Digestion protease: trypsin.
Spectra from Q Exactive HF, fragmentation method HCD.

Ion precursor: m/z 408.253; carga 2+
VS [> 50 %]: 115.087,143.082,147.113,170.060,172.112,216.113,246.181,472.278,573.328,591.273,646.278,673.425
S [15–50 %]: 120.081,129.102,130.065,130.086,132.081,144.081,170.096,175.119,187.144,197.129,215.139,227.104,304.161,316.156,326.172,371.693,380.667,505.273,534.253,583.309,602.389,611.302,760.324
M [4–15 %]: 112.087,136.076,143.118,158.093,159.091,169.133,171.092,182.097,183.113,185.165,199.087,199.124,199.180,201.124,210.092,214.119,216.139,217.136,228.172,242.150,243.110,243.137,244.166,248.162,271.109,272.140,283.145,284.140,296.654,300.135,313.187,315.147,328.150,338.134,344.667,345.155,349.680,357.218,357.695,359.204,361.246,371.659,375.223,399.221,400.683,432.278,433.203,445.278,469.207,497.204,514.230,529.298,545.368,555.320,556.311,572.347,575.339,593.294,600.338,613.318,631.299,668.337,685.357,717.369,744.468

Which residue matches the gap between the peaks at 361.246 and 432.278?
The residue mass of alanine (A) is 71.037, which matches the gap of 71.032.

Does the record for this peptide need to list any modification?
None to report.

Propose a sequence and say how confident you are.
AAAGLALTK (0.99)

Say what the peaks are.
147.113 y1 | 248.162 y2 | 361.246 y3 | 432.278 y4 | 545.368 y5 | 602.389 y6 | 673.425 y7 | 744.468 y8 | 143.082 b2 | 214.119 b3 | 129.102 y1-H2O | 130.086 y1-NH3 | 115.087 a2

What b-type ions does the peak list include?
b2 and b3.

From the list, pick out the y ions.
y1, y2, y3, y4, y5, y6, y7 and y8.

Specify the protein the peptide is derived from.
Cystatin fetuin-B-type domain-containing protein (F2P81_005273, A0A6A4TFV0), residues 182 to 190; number of other genes with the same peptide: 2.